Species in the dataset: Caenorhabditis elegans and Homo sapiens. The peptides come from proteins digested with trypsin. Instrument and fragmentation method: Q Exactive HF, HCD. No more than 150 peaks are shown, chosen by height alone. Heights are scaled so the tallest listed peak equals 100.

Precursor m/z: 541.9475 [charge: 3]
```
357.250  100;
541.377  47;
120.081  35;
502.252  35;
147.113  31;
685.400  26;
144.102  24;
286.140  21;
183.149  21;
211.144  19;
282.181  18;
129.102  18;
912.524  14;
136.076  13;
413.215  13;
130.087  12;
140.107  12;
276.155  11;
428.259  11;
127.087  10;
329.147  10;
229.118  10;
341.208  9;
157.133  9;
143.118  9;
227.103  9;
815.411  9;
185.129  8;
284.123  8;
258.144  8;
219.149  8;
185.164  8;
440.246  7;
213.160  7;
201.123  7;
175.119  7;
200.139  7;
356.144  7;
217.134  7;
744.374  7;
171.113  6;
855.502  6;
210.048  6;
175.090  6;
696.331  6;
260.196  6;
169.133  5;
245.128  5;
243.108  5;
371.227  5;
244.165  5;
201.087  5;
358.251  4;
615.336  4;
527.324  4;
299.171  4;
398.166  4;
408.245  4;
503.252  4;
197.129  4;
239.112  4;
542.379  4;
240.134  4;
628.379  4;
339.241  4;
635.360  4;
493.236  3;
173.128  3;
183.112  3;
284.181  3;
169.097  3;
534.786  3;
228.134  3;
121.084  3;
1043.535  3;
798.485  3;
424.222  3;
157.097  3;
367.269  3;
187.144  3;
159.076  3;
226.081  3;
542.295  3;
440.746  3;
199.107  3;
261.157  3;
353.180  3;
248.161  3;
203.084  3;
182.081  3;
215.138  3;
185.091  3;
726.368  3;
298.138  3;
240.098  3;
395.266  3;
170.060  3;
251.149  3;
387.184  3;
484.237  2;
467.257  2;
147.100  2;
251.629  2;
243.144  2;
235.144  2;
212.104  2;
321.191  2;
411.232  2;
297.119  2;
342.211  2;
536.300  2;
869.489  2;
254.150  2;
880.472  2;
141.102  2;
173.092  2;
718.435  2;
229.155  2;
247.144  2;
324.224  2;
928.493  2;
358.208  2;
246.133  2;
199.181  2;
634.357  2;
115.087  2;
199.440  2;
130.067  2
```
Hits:
#1 VAQNPADLAELPEEK - very strong, 99%
Modified residues: none; Formula: C70H114N18O26; Calculated monoisotopic mass: 1622.8152 Da; Matched intensity: 23%; Cleavages seen: 11 of 14; Protein: Protein unc-87 (unc-87, P37806); Observed mass: 1622.821 Da; Residues the ladder does not order: V1-A2, P5-A6, P12-E13
Fragment annotation: 502.252 -> y_4, 147.113 -> y_1, 129.102 -> y_1-H2O, 413.215 -> b_4, 130.087 -> y_1-NH3, 276.155 -> y_2, 143.118 -> a_2, 815.411 -> y_7, 284.123 -> int. PAD, 258.144 -> y_2-H2O, 356.144 -> int. PEE, 744.374 -> y_6, 171.113 -> b_2, 696.331 -> b_7, 615.336 -> y_5, 299.171 -> b_3, 398.166 -> int. NPAD, 503.252 -> y_4 13C, 493.236 -> b_5-NH3, 1043.535 -> y_9, 726.368 -> y_6-H2O, 387.184 -> y_3-H2O, 484.237 -> y_4-H2O, 251.629 -> y_4 2+, 928.493 -> y_8, 130.067 -> y_2-NH3 2+